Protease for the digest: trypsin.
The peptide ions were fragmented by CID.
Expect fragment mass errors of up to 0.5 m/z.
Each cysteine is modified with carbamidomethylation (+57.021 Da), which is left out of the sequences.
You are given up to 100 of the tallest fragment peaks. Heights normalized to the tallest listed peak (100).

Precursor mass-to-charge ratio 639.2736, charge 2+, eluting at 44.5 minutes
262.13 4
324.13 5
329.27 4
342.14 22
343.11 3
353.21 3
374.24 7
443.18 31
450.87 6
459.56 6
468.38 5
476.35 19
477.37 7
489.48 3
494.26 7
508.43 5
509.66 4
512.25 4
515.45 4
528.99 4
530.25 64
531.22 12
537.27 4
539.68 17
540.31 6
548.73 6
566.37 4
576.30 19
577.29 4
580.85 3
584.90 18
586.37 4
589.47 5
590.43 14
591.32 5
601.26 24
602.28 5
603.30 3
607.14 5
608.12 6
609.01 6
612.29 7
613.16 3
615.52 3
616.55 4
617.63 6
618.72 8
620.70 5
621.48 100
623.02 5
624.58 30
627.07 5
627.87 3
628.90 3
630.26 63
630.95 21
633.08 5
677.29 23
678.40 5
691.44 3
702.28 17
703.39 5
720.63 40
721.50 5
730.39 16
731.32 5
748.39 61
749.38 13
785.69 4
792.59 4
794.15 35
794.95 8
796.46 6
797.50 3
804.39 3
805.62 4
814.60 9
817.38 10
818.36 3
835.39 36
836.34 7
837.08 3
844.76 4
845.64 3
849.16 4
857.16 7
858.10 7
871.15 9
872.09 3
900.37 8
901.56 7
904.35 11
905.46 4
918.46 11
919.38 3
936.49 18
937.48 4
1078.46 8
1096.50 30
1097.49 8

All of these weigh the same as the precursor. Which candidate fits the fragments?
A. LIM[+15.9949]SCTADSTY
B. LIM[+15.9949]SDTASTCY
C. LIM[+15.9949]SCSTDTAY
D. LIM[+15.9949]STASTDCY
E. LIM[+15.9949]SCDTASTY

LIM[+15.9949]SDTASTCY, option B. For the b and y ions, the match counts are 5 for A, 14 for B, 5 for C, 8 for D and 6 for E.

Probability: 99%
Matched peaks:
530.25 → y4
630.26 → parent-H2O++
748.39 → b7
835.39 → b8
443.18 → y3
1096.50 → b10
601.26 → y5
677.29 → b6
342.14 → y2
576.30 → b5
936.49 → b9
702.28 → y6
730.39 → b7-H2O
749.38 → b7 M+1
531.22 → y4 M+1
918.46 → b9-H2O
904.35 → y8
817.38 → y7 or b8-H2O
1078.46 → b10-H2O
1097.49 → b10 M+1
374.24 → b3
836.34 → b8 M+1
703.39 → y6 M+1
324.13 → y2-H2O
602.28 → y5 M+1
678.40 → b6 M+1
731.32 → b7-H2O M+1
937.48 → b9 M+1
577.29 → b5 M+1
512.25 → y4-H2O
905.46 → y8 M+1
919.38 → b9-H2O M+1